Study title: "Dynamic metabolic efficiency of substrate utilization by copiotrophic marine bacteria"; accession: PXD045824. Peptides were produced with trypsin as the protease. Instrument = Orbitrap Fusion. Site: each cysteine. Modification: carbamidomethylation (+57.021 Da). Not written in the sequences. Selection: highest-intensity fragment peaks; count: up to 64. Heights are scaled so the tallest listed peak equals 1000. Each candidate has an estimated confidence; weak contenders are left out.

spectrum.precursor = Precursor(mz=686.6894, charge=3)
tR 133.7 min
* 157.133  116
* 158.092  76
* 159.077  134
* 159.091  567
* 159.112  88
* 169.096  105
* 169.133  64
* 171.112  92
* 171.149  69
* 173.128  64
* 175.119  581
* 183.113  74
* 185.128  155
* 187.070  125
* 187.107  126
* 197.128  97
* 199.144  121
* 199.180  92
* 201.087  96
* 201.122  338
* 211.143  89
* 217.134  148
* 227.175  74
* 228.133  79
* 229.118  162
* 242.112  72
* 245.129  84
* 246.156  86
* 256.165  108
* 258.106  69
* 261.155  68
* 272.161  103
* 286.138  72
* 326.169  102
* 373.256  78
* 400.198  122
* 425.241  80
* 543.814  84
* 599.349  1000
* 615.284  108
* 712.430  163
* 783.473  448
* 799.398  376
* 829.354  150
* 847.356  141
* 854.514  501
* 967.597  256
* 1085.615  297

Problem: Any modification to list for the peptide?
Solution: Nope.

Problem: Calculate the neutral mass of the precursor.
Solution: In daltons, 2057.046, from (m/z − 1.00728) × 3.

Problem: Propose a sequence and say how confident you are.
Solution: VSWSGESNPFLAALPEVVR (prob. 99%)

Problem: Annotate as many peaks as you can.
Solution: 599.35 [y5], 175.12 [y1], 159.09 [Imm-W], 854.51 [y8], 783.47 [y7], 201.12 [EV-CO internal], 967.60 [y9], 712.43 [y6], 229.12 [EV internal], 185.13 [LA internal], 829.35 [b8-H2O], 217.13 [PF-CO internal], 847.36 [b8], 159.08 [GE-CO internal], 187.11 [b2], 187.07 [GE internal], 199.14 [VV internal], 157.13 [LA-CO internal], 256.17 [LAA internal], 169.10 [b2-H2O], 326.17 [PEV internal], 211.14 [LP internal], 159.11 [a2], 245.13 [PF internal], 425.24 [PEVV internal], 373.26 [y3], 158.09 [y1-NH3], 171.15 [VV-CO internal]